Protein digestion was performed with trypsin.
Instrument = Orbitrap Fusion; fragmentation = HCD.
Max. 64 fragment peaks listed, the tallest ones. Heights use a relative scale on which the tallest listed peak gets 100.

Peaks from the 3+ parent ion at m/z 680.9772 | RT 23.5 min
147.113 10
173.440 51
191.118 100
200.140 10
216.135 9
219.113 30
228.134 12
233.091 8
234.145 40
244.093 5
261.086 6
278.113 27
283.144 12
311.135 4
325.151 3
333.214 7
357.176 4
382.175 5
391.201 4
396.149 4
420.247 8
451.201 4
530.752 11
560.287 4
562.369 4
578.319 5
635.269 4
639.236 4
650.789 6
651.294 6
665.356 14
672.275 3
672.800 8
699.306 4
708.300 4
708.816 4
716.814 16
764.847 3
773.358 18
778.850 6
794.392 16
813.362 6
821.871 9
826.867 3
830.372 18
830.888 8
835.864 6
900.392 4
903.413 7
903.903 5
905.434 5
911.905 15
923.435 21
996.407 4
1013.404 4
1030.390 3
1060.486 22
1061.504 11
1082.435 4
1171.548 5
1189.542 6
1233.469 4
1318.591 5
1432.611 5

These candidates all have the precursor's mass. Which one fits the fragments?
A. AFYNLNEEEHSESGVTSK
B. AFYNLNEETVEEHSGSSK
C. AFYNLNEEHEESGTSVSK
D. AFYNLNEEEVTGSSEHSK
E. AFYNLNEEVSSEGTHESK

Which one? C, AFYNLNEEHEESGTSVSK. b and y ions that find a matching peak: 15 for A, 13 for B, 19 for C, 13 for D and 13 for E.

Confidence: very strong, 99%
Fragment ions:
* 147.113 = y1+
* 234.145 = y2+
* 333.214 = y3+
* 420.247 = y4+
* 578.319 = y6+
* 665.356 = y7+
* 794.392 = y8+
* 923.435 = y9+
* 1060.486 = y10+
* 530.752 = y10++
* 1189.542 = y11+
* 1318.591 = y12+
* 1432.611 = y13+
* 716.814 = y13++
* 773.358 = y14++
* 830.372 = y15++
* 911.905 = y16++
* 219.113 = b2+
* 382.175 = b3+
* 216.135 = y2-H2O+
* 905.434 = y9-H2O+
* 650.789 = y12-H2O++
* 708.300 = y13-NH3++
* 764.847 = y14-NH3++
* 821.871 = y15-NH3++
* 191.118 = a2+
* 200.140 = int. NL-CO
* 228.134 = int. NL
* 244.093 = int. NE
* 278.113 = int. YN
* 357.176 = int. LNE
* 391.201 = int. YNL
* 651.294 = y12-H2O++ M+1